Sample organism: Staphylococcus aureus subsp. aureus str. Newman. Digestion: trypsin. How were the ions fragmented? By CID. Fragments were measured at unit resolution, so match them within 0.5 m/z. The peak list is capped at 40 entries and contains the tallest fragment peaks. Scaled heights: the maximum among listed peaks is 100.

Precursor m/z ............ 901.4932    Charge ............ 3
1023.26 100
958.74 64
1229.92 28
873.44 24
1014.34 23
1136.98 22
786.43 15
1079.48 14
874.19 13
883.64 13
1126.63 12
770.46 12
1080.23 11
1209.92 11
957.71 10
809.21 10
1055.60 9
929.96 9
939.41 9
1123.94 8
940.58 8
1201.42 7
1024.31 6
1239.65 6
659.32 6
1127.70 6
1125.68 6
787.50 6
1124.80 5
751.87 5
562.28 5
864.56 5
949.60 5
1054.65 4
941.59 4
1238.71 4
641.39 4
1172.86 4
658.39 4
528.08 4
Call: LMDANIEGIEDNYTPLIIK(+8)PSVIK(+8)
How sure: fairly confident
Runners-up: none
Formula: C109[13C]12H200N24[15N]4O38S | Monoisotopic mass: 2701.4583 Da | Error: -0.2 ppm | Share of listed intensity explained: 60% | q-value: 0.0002 | Protein match: 3-phosphoshikimate 1-carboxyvinyltransferase (aroA, A6QH15) | Protein positions: 134-157 | Protein's organism: Staphylococcus aureus | Residues whose order the peaks leave open: L1-M2, D3-A4, N5-I6, G8-I9, N12-T14, P15-K24
Annotation:
1123.94	y10
751.87	y13^2+
809.21	y14^2+
873.44	y15^2+
958.74	y17^2+
1023.26	y18^2+
1136.98	y20^2+
1229.92	y22^2+
957.71	b9
1014.34	y18-18^2+
641.39	b6-17
770.46	b7-17
1124.80	y10 13C